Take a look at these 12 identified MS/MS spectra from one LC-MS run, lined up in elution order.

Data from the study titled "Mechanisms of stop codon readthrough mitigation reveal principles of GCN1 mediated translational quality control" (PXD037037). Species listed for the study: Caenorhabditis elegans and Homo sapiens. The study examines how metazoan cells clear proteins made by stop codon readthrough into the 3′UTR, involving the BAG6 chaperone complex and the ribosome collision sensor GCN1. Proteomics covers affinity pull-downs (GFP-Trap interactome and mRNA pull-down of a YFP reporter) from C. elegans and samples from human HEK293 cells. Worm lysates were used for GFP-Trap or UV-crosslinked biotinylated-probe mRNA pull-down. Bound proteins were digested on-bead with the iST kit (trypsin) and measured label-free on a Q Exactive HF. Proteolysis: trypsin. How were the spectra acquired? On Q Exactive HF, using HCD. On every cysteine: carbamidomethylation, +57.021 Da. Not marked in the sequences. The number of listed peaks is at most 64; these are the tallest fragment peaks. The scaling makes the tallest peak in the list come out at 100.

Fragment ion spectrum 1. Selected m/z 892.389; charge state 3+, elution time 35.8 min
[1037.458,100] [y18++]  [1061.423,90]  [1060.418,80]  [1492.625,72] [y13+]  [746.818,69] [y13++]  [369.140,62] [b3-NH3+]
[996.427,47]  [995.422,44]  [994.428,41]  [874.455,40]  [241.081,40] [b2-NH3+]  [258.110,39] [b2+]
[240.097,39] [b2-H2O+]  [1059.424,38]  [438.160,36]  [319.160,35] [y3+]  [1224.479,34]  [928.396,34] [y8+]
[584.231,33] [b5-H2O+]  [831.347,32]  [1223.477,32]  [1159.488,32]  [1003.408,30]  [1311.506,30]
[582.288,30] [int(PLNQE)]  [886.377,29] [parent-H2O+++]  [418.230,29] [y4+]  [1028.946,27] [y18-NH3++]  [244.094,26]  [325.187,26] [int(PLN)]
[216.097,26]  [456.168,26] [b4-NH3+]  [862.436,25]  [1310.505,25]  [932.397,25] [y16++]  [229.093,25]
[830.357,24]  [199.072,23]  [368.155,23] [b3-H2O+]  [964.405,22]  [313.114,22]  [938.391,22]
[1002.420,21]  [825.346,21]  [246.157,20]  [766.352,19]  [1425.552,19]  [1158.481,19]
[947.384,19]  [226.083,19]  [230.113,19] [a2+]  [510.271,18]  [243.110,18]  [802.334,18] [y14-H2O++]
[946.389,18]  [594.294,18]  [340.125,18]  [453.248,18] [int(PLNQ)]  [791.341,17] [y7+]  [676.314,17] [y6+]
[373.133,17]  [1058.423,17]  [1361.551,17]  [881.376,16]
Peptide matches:
1. QEQSEPLNQEPSNEHHDEEVGDK [strong, 90%]
Modifications: none
Residues whose order the peaks leave open: Q1-E2, Q3-E5, P6-L7, N8-E10, P11-H15, G21-K23

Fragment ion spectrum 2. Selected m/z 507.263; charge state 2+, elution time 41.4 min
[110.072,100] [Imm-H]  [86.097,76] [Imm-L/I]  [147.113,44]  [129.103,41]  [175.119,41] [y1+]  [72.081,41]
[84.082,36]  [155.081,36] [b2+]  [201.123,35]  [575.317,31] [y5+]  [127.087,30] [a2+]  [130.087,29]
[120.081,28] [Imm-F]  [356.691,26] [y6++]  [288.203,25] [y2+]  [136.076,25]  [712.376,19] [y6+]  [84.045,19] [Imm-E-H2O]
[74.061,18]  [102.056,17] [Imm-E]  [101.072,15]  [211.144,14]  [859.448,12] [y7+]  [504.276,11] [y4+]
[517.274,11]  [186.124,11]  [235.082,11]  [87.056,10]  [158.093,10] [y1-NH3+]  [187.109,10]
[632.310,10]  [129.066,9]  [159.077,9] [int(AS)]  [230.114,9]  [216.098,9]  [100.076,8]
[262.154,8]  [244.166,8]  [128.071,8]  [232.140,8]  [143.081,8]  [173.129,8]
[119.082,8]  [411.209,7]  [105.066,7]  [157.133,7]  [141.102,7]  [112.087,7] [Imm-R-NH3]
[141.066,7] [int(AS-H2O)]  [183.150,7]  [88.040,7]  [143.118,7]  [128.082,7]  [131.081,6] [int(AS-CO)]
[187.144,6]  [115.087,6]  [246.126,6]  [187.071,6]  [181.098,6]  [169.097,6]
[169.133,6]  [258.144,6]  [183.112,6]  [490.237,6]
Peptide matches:
1. GPFHASELR [very strong, 99%]
Modifications: none
Residues whose order the peaks leave open: G1-P2, S6-E7

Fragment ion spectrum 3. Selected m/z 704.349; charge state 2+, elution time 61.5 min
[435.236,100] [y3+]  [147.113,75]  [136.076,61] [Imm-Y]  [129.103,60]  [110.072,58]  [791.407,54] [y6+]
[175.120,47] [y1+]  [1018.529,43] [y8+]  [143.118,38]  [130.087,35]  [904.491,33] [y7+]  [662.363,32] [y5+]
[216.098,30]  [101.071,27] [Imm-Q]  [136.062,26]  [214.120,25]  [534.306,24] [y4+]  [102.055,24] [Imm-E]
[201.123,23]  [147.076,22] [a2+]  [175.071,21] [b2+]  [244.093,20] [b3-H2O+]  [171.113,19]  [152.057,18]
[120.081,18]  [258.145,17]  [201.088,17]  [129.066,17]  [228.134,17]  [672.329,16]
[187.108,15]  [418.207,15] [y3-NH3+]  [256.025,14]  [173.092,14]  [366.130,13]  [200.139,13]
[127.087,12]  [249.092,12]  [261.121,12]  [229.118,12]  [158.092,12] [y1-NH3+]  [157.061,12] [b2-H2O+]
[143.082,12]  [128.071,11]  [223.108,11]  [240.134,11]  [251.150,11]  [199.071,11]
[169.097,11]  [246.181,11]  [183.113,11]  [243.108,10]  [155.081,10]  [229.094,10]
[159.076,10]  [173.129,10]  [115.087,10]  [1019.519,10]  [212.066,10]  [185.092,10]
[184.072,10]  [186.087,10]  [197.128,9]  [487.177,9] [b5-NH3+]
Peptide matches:
1. SSSQNLEQVPYR [very strong, 99%]
Modifications: none
Residues whose order the peaks leave open: S3-Q4, P10-Y11

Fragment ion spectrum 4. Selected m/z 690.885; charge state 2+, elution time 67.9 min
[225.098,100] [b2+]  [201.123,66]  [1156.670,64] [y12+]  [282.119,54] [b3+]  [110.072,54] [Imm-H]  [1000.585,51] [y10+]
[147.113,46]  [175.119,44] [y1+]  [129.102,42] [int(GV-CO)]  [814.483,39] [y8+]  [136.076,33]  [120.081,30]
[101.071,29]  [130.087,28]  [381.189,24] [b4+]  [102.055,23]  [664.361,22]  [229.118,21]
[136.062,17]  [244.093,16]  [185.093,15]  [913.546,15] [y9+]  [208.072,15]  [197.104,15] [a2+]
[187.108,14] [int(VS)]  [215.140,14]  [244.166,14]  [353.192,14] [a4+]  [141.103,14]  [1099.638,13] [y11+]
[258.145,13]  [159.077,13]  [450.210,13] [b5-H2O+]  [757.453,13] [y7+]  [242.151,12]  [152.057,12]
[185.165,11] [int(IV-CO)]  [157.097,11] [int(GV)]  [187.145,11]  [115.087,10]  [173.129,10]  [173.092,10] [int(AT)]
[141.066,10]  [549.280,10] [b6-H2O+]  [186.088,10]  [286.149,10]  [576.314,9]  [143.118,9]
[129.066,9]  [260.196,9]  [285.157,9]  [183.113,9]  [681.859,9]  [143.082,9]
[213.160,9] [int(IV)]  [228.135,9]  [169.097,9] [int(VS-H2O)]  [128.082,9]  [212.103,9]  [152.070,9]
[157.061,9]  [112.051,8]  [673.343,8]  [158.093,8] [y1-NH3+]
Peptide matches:
1. SHGVSVGPIVATTR [very strong, 99%]
Modifications: none
Residues whose order the peaks leave open: S1-H2, P8-T13

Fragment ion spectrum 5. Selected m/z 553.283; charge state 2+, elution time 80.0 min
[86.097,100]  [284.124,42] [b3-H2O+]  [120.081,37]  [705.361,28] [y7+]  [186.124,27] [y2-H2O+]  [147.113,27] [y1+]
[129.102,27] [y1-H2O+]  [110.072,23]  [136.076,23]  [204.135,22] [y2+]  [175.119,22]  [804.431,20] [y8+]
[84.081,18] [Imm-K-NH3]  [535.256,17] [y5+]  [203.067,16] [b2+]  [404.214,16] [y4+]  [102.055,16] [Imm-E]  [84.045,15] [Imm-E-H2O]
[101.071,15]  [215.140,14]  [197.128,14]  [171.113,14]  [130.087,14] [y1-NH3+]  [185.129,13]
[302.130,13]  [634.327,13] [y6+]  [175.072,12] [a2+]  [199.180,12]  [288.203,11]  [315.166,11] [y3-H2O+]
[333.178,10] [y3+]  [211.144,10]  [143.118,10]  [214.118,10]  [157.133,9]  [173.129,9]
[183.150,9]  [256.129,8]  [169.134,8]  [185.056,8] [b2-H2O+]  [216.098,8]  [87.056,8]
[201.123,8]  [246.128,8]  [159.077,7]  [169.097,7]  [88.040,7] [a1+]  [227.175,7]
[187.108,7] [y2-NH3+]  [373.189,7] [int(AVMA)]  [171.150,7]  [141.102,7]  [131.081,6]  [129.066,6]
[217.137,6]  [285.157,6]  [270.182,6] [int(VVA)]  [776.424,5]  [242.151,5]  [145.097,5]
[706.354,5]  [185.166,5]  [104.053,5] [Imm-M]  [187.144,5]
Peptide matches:
1. DSVVAVMAEGK [very strong, 99%]
Modifications: none
Residues whose order the peaks leave open: D1-S2

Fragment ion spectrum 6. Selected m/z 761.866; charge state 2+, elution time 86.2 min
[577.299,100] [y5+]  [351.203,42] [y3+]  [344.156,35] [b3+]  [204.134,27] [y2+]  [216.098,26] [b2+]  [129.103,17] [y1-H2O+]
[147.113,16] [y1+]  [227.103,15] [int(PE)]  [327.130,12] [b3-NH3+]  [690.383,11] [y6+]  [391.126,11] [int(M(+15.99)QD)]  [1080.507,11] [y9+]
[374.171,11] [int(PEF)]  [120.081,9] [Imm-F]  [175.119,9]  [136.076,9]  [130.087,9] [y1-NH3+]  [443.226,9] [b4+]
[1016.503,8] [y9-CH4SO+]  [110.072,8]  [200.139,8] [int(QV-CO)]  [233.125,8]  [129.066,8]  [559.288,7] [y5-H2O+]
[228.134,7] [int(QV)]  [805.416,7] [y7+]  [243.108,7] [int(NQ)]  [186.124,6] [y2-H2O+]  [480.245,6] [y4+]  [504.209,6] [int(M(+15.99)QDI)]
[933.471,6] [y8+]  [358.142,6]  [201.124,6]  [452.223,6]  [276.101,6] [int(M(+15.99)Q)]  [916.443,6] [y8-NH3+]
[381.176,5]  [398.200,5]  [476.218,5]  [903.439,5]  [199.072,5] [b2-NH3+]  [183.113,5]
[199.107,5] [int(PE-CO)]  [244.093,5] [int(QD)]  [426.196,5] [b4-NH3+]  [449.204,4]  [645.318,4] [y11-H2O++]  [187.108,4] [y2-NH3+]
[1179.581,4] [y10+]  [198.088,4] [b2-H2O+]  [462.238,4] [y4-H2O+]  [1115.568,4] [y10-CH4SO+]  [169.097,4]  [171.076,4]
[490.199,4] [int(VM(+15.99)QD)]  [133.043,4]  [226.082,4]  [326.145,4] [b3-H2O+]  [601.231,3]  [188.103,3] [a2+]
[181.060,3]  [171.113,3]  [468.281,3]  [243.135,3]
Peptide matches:
1. TNQVM(+15.99)QDIPEFGK [very strong, 99%]
Modifications: oxidation on M5
Residues whose order the peaks leave open: T1-N2

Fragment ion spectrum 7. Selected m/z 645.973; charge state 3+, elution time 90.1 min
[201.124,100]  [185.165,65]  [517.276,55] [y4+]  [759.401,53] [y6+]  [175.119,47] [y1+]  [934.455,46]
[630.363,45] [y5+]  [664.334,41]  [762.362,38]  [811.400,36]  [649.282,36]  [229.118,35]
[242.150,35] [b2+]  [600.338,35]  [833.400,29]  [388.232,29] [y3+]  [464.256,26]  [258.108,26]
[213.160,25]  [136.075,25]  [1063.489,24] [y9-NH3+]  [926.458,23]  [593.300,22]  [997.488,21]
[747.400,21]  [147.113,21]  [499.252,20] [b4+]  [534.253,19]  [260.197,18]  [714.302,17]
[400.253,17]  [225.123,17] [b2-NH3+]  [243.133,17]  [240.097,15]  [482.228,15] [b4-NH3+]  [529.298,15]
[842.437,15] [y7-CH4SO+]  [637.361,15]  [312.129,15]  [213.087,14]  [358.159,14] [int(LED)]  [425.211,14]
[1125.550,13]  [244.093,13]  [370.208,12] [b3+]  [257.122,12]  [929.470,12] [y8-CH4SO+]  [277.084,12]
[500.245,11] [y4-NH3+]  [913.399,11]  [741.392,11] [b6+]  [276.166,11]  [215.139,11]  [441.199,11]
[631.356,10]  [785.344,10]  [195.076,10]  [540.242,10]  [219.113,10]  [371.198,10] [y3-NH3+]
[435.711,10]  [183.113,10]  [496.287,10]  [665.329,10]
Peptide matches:
1. IQQELEDSSM(+15.99)ELENVR [very strong, 99%]
Modifications: oxidation on M10
Residues whose order the peaks leave open: I1-Q2, L5-E6, D7-M10, N14-V15

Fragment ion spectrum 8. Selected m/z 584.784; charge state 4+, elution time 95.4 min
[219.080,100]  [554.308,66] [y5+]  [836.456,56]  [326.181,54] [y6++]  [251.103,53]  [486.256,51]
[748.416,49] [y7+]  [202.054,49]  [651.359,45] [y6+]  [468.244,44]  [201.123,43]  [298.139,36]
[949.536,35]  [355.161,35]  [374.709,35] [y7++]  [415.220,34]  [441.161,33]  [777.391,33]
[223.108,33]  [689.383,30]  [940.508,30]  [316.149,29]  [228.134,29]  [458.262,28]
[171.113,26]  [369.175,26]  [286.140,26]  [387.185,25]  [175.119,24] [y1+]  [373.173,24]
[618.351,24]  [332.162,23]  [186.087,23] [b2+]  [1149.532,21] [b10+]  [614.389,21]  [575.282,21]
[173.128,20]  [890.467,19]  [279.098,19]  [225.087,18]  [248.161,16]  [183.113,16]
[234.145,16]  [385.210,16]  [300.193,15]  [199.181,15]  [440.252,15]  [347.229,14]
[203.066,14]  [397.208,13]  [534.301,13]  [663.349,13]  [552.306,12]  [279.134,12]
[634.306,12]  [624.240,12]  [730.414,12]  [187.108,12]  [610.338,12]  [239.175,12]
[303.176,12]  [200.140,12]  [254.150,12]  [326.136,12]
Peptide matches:
1. ANLNIHQENDYFEPPPNAPR [strong, 90%]
Modifications: none
Residues whose order the peaks leave open: A1-N2, L3-D10, Y11-E13, P16-P19

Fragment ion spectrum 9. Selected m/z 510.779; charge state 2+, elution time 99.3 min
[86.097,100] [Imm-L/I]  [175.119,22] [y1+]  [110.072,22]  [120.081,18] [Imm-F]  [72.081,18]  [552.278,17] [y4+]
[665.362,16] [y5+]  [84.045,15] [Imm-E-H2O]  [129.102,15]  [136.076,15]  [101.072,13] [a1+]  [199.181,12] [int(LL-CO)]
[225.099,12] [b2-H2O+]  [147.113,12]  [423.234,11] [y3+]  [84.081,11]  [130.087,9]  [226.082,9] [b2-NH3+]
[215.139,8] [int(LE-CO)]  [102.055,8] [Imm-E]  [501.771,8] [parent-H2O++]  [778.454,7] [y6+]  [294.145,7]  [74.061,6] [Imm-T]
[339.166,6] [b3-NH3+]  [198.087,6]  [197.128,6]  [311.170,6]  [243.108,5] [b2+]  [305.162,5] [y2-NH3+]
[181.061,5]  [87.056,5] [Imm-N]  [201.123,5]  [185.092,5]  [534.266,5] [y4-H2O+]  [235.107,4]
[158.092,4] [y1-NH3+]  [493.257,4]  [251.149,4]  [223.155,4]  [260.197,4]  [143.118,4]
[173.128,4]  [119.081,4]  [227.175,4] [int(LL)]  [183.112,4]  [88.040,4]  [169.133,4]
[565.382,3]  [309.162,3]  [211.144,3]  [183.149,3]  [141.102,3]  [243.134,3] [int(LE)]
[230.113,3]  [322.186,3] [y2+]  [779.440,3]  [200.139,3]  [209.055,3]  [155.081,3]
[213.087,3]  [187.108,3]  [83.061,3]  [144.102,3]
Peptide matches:
1. QNLLETFR [very strong, 99%]
Modifications: none
Residues whose order the peaks leave open: Q1-N2

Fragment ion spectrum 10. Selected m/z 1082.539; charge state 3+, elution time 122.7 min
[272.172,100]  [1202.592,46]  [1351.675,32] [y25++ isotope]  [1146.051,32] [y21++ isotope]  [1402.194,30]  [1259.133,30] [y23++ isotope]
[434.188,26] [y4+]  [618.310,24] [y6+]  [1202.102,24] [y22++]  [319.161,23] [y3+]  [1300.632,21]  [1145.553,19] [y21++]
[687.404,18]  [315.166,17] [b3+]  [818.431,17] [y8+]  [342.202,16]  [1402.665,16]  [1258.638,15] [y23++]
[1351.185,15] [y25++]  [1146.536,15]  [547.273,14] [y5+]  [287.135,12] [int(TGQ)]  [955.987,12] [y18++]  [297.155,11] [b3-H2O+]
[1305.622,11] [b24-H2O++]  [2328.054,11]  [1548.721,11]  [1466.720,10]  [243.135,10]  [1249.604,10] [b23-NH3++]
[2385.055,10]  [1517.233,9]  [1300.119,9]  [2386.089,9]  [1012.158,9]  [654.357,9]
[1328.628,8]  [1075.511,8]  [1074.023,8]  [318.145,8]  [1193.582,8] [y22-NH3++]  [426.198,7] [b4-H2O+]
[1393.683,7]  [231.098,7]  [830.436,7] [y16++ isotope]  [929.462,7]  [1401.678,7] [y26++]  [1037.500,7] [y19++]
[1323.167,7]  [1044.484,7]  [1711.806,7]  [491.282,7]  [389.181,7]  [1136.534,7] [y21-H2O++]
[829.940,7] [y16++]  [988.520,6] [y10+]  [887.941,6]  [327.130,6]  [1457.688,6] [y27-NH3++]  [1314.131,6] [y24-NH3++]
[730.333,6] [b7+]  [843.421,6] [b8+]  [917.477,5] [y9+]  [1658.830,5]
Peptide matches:
1. VNTETGQIIESYHDQTGRVEAVSIAIDDGK [very strong, 99%]
Modifications: none
Residues whose order the peaks leave open: V1-T3, G6-Q7, E10-S11, H13-D14, Q15-E20, S23-I24, D28-K30

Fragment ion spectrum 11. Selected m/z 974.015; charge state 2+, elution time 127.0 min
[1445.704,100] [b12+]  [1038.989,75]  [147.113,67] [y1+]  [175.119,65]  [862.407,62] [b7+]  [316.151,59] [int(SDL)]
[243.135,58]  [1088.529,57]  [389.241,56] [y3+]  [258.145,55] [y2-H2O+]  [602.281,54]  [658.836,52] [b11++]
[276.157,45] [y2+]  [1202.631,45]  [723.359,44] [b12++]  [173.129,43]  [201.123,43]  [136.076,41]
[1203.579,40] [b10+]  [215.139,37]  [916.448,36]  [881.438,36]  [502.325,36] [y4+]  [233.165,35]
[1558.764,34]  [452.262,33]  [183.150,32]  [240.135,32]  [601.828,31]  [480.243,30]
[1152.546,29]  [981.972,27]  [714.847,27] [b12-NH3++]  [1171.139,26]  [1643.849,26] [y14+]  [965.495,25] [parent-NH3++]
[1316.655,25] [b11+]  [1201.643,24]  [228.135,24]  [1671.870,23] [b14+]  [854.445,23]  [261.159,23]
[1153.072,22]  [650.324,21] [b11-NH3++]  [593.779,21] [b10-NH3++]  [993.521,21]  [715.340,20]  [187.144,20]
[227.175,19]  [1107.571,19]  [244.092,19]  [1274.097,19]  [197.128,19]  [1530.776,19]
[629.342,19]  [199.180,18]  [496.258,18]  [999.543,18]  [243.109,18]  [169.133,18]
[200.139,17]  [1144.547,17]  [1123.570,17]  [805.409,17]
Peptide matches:
1. FRELNSDLNNLELLEK [very strong, 99%]
Modifications: none
Residues whose order the peaks leave open: F1-R2, E3-D7, L8-N10

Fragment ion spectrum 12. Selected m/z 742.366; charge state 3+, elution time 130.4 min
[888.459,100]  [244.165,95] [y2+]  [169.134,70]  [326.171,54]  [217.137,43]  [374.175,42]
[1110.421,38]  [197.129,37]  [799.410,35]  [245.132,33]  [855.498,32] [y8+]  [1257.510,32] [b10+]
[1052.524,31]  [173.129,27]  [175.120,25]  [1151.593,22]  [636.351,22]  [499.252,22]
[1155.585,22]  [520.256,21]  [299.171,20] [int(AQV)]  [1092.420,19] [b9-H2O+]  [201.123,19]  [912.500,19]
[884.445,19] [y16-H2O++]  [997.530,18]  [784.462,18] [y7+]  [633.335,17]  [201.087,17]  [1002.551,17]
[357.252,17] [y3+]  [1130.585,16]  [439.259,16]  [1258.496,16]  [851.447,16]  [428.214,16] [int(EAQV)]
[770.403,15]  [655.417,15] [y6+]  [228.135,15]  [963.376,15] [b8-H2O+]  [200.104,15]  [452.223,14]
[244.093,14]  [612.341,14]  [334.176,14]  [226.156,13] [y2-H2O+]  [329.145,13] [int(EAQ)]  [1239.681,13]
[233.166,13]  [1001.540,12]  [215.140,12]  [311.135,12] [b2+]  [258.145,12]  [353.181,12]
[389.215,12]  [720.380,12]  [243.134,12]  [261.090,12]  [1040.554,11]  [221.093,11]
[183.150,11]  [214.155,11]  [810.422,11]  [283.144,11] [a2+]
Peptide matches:
1. FYEHSDTTEFLAEAQVIPK [strong, 90%]
Modifications: none
Residues whose order the peaks leave open: F1-Y2, E3-F10, A14-V16, P18-K19
Probably mixed in: YGIVNQDYIMLR (2+), giving 175.12 y1+; 221.09 b2+; 334.18 b3+; 810.42 y6+; 1052.52 y8+; 1151.59 y9+